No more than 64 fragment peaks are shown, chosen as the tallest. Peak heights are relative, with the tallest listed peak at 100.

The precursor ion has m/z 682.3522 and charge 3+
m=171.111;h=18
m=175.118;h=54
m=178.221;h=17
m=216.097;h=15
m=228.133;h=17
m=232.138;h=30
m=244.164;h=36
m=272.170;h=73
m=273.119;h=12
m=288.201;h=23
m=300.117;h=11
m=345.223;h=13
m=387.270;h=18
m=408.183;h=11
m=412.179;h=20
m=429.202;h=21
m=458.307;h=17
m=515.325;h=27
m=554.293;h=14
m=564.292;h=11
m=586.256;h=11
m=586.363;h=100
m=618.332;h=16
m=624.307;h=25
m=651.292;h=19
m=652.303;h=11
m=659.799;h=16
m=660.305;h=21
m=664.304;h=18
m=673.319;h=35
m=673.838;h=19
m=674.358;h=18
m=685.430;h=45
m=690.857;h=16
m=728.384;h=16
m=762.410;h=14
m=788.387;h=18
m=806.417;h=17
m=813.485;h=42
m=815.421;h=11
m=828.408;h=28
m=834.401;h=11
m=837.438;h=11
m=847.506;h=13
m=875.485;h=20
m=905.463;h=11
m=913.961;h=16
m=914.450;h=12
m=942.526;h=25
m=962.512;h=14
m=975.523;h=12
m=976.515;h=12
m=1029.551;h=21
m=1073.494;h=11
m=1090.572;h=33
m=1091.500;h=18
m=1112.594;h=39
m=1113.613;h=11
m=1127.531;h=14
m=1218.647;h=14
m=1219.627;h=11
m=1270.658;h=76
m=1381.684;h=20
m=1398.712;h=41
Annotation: 175.118 y1, 288.201 y2, 387.270 y3, 515.325 y4, 586.363 y5, 685.430 y6, 813.485 y7, 942.526 y8, 1029.551 y9, 171.111 b1, 228.133 b2, 1112.594 y10-H2O, 216.097 internal GGT, 273.119 internal GTN
Peptide: [Carbamidomethyl]-IGGTNVQGMTSEQVAQVLR - long shot or IGGTNVQGM[Carbamidomethyl]TSEQVAQVLR - long shot
The site of the modification is ambiguous.
Neutral mass: 2044.035 Da

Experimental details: The sample material stems from Homo sapiens. Conditions of this sample: strain: HEK-293T; material: cells; genotype: Flag empty vector; treatment: anti-Flag immunoprecipitation; time: 48 h after transfection; extract: Flag M2-agarose pull-down, SDS-PAGE. The protein sample was treated with trypsin for digestion. Acquired on Orbitrap Fusion Lumos with HCD.